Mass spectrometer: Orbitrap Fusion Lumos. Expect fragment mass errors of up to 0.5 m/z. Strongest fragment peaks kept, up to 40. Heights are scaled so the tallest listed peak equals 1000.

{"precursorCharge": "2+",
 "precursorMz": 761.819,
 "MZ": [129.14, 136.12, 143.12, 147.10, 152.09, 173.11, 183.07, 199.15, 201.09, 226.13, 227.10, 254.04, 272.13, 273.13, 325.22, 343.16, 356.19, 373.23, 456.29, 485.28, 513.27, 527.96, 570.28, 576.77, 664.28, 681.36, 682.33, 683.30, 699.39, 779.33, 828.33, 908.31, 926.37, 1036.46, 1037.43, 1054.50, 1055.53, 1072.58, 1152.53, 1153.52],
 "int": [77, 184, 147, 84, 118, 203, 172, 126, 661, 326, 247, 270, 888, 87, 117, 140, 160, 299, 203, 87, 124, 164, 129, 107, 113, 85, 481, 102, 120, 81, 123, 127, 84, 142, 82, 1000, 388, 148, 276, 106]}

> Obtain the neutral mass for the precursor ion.
1521.623 Da, where the mass equals 2 times (m/z − 1.00728).

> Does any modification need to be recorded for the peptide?
Yes, this peptide carries phosphorylation on T11.

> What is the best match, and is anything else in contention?
EAAVPEEEGGT[Phospho]PEK (prob. 0.99)

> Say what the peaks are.
y1-H2O 129.14, y1 147.10, a2 173.11, b2-H2O 183.07, b2 201.09, b3-H2O 254.04, b3 272.13, a4 343.16, y3-NH3 356.19, y3 373.23, y4-H3PO4 456.29, y5-H3PO4 513.27, y6-H3PO4 570.28, y10 2+ 576.77, y7-H3PO4 699.39, y7-H2O 779.33, y8-H3PO4 828.33, y8-H2O 908.31, y8 926.37, y10-H3PO4 1054.50, y10 1152.53